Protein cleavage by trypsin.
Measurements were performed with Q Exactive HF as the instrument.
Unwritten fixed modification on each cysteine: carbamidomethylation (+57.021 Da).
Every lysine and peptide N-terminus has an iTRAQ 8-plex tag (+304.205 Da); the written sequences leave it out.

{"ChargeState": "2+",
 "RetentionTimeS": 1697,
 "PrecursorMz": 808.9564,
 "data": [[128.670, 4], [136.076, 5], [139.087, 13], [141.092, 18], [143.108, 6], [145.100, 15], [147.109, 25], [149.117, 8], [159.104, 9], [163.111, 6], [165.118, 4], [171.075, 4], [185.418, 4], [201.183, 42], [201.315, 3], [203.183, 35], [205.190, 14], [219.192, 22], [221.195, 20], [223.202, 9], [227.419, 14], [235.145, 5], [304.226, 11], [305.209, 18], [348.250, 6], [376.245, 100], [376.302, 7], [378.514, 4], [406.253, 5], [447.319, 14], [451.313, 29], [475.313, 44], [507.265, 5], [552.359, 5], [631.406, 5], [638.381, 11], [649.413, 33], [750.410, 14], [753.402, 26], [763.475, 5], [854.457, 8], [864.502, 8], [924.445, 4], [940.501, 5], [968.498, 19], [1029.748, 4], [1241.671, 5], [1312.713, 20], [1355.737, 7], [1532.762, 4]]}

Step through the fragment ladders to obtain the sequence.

For precursor m/z 808.9564 and charge 2+: neutral mass 1615.898 Da.

y fragments, read from the C-terminus, starting with one water and one proton (19.018):
y1 451.313: +432.295 = K(+304.21)
y2 552.359: +101.046 = T
y3 649.413: +97.054 = P
y5 864.502: +215.089 = a gap that may be N + T, or Q + S (this step gives no order)
y(n) 1241.671: +377.169 = a gap, left open
Last y -> MH+ (whole peptide): 375.23 = A with the terminal +304.21

Start at 1.007 (a proton) and follow the b series from the N-terminus:
b1 376.245: +375.238 = A with the terminal +304.21
b2 475.313: +99.068 = V
b3 638.381: +163.068 = Y
b4 753.402: +115.021 = D
b5 854.457: +101.055 = T
b6 968.498: +114.041 = N
Going from the last b ion to the whole peptide (MH+ minus water): 630.40 = a gap, left open

Peptide match AVYDTNPTK; calc. mass 1615.903 Da.

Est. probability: 0.99
Peaks accounted for:
451.313 y1
552.359 y2
649.413 y3
864.502 y5
1241.671 y8
376.245 b1
475.313 b2
638.381 b3
753.402 b4
854.457 b5
968.498 b6
631.406 y3-18
348.250 a1
447.319 a2
940.501 a6
136.076 immonium Y
305.209 tag ion